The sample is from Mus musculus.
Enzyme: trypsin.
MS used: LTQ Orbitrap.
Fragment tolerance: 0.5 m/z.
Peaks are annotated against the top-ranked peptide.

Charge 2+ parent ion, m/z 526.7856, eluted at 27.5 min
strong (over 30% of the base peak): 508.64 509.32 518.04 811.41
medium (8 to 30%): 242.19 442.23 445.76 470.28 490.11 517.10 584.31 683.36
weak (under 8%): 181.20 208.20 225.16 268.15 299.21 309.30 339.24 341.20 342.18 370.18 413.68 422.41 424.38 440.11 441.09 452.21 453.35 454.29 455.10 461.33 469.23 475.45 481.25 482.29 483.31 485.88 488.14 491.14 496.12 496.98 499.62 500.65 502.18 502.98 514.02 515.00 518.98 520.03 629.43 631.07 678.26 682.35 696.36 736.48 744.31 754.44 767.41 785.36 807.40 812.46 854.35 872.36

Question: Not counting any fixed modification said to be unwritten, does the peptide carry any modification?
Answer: Yes, it bears carbamidomethylation on C6 and a heavy SILAC label on R10.

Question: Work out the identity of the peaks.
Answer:
181.20  y1
268.15  y2
424.38  y4
584.31  y5
683.36  y6
754.44  y7
811.41  y8
470.28  y9++
242.19  b2
299.21  b3
370.18  b4
469.23  b5
629.43  b6
785.36  b8
872.36  b9
225.16  b2-NH3
452.21  b5-NH3
767.41  b8-H2O
518.04  parent-H2O++
812.46  y8 M+1

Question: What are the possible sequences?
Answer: LQGAVC[Carbamidomethyl]GVSR[Label:13C(6)]
Confidence: very strong, 99%

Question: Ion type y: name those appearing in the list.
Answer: y1, y2, y4, y5, y6, y7, y8 and y9.